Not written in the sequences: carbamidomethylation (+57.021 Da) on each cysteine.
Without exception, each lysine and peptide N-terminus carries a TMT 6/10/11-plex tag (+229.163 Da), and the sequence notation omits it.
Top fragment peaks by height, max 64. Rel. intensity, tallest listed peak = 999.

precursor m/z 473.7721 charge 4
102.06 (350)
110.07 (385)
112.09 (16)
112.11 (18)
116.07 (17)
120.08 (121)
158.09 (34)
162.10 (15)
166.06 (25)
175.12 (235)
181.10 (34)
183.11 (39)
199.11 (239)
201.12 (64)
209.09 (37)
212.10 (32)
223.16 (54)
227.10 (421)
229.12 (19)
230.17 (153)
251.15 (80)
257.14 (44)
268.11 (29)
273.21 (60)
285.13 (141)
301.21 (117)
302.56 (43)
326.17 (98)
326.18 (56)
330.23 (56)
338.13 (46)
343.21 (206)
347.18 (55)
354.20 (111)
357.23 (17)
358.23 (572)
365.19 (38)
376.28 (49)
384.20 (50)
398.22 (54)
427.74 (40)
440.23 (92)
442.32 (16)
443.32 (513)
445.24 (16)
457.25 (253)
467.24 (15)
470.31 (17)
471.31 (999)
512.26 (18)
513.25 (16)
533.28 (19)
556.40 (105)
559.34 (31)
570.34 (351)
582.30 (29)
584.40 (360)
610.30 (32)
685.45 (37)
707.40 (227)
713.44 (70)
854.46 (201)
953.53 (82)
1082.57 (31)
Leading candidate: AGLLEPEVFHLNPAR
Probability correct: 99%
Competing matches: none close
Formula: C84[13C]4H139N22[15N]O23
Mass error: +3.9 ppm
Matched intensity: 93%
Bond coverage: 13 of 14
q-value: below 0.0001
From protein: Carnitine O-palmitoyltransferase 2, mitochondrial (Cpt2, P52825)
Protein's organism: Mus musculus
Neutral mass: 1891.059 Da
Stretches of unproven order: P13-A14
Peak assignments: 102.06 is immonium E | 110.07 is immonium H | 112.09 is immonium R-NH3 | 120.08 is immonium F | 158.09 is y1-NH3 | 175.12 is y1 | 199.11 is int. EP-CO | 201.12 is int. EV-CO | 209.09 is int. EP-H2O | 212.10 is int. NP | 223.16 is int. HL-CO | 227.10 is int. EP | 229.12 is int. EV | 230.17 is cleaved tag | 251.15 is int. HL | 257.14 is int. FH-CO | 273.21 is a1 | 285.13 is int. FH | 301.21 is b1 | 326.17 is int. PEV | 326.18 is y3-NH3 | 330.23 is a2 | 343.21 is y3 | 354.20 is y6^2 | 358.23 is b2 | 365.19 is int. HLN | 384.20 is int. VFH | 398.22 is int. FHL | 427.74 is y7^2 | 440.23 is y4-NH3 | 443.32 is a3 | 457.25 is y4 | 471.31 is b3 | 512.26 is int. FHLN | 513.25 is int. EVFH | 533.28 is y9-NH3^2 | 556.40 is a4 | 570.34 is y5 | 584.40 is b4 | 610.30 is int. PEVFH | 685.45 is a5 | 707.40 is y6 | 713.44 is b5 | 854.46 is y7 | 953.53 is y8 | 1082.57 is y9

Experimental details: Derived from Mus musculus. Sample details: material: skeletal muscle. Digestion of the proteins employed trypsin. MS used: Q Exactive HF.